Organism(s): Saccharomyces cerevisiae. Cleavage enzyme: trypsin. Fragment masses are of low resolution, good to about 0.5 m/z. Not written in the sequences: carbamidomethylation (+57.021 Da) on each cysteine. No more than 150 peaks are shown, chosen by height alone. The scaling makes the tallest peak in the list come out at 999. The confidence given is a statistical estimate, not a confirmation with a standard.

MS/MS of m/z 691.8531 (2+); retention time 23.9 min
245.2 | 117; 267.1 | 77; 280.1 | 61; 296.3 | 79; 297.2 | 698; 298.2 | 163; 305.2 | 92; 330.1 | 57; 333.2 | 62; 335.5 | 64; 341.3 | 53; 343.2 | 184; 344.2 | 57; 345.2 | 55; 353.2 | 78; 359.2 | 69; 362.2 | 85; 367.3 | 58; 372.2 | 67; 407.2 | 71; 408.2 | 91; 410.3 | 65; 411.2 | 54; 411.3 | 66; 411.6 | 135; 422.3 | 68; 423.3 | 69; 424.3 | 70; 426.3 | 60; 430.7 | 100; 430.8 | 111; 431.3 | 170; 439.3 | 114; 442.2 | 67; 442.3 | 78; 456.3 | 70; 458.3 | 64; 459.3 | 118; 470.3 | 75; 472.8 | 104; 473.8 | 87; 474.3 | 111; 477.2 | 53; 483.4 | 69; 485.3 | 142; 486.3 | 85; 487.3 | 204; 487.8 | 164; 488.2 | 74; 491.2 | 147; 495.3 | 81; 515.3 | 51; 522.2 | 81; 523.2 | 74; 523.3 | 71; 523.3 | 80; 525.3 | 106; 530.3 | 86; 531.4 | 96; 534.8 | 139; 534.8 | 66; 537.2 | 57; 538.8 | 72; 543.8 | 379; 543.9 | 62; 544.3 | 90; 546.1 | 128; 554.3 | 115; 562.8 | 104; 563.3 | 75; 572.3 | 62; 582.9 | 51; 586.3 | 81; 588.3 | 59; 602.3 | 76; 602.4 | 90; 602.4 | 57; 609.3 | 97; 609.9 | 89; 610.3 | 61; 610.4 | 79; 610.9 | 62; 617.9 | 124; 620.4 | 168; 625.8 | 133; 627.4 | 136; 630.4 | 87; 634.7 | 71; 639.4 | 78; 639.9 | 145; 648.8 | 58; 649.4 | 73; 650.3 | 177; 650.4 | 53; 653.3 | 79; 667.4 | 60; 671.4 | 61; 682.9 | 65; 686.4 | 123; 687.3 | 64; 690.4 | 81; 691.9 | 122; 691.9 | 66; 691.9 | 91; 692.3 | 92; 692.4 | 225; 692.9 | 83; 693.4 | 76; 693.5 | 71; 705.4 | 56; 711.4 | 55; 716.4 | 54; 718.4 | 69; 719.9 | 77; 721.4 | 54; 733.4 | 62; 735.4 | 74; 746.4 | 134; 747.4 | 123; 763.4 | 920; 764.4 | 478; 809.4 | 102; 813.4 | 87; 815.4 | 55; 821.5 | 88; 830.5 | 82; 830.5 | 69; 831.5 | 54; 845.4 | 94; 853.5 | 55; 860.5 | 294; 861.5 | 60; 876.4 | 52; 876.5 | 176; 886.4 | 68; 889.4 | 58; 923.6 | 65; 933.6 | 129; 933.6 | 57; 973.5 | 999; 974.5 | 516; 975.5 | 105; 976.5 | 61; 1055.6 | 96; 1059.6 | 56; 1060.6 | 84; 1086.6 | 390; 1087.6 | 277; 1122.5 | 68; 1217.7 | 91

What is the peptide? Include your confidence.
#1 LKQDYDPILMF (99%)

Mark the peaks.
y_2 297.2
b_3-NH3 353.2
y_3 410.3
b_4 485.3
y_4 523.3
b_9(2+) 543.8
y_5 620.4
b_5-H2O 630.4
b_6-NH3 746.4
b_6 763.4
b_6 iso1 764.4
b_7 860.5
b_7 iso1 861.5
b_8 973.5
b_8 iso1 974.5
b_9 1086.6
b_9 iso1 1087.6
b_10 1217.7

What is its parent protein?
Vacuolar ATPase assembly protein VMA22 (VMA22, P38784), residues 126 to 136.